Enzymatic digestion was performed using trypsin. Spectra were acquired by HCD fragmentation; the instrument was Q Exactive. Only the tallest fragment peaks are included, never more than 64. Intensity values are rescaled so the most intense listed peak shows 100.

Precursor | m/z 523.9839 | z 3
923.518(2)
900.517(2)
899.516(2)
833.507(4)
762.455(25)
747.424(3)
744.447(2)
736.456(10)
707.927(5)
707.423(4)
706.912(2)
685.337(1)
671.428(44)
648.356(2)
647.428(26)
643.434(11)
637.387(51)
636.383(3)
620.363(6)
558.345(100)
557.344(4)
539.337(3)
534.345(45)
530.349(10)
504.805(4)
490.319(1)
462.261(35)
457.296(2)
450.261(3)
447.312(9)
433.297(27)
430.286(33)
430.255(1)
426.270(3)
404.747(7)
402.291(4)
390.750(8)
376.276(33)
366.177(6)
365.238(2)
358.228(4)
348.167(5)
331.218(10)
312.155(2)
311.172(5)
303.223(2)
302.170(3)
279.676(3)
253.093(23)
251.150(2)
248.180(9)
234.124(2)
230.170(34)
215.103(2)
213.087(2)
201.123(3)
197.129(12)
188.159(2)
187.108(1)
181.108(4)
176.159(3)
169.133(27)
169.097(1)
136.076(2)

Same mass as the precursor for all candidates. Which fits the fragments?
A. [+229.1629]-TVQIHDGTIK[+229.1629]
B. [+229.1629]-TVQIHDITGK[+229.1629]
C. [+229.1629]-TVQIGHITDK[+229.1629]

Answer: B, [+229.1629]-TVQIHDITGK[+229.1629].

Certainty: near certain
Assignments: {"y1": 376.276, "y2": 433.297, "y3": 534.345, "y4": 647.428, "y5": 762.455, "y6": 899.516, "y6^2": 450.261, "y9^2": 620.363, "b1": 331.218, "b2": 430.286, "b3": 558.345, "b4": 671.428, "b5^2": 404.747, "b6": 923.518, "b6^2": 462.261, "y5-H2O": 744.447, "a1": 303.223, "a2": 402.291, "a3": 530.349, "a4": 643.434, "IH internal": 251.150, "HD internal": 253.093, "IHD internal": 366.177, "tag ion": 230.170, "y6 isotope": 900.517}